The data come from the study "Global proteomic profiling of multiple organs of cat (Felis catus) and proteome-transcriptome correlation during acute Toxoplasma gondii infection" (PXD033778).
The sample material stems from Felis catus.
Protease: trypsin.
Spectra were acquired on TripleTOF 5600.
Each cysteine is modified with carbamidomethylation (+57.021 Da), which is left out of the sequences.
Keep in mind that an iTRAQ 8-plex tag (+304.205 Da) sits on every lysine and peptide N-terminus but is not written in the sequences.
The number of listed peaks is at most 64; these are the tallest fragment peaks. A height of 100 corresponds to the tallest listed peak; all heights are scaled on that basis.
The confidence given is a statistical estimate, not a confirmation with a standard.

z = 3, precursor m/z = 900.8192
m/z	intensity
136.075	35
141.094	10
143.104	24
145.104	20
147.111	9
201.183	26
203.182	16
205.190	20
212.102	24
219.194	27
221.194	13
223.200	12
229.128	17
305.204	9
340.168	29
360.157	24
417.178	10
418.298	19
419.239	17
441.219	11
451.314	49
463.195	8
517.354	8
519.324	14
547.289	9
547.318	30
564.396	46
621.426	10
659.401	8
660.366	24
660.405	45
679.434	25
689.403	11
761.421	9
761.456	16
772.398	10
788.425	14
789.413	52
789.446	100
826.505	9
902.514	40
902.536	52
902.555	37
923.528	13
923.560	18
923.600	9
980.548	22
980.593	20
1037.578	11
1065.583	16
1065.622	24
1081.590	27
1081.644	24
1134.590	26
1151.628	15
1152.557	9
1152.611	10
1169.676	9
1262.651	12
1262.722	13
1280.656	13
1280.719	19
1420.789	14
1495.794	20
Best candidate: NQLEIYSQPNQTGPFDLK - very high, 99%
Formula: C107[13C]14H190N30[15N]2O37 | Mass error: -0.8 ppm | Matched intensity: 43% | Taxon: Felis catus | Order not fixed by the main ion series: N1-Q2, P9-Q11
Peak identities: {"b4": 789.446, "y1": 451.314, "y2": 564.396, "b3": 660.405, "b5": 902.514, "imm(Y)": 136.075, "b2": 547.318, "b7-H2O": 1134.590, "y3": 679.434, "y7": 1081.644, "internal-PFD": 360.157, "y6": 980.593, "y5": 923.560, "b6": 1065.583, "y10": 1420.789, "a2": 519.324, "b8": 1280.656, "b8-H2O": 1262.651, "internal-GPFD": 417.178, "b7": 1152.611, "y4": 826.505}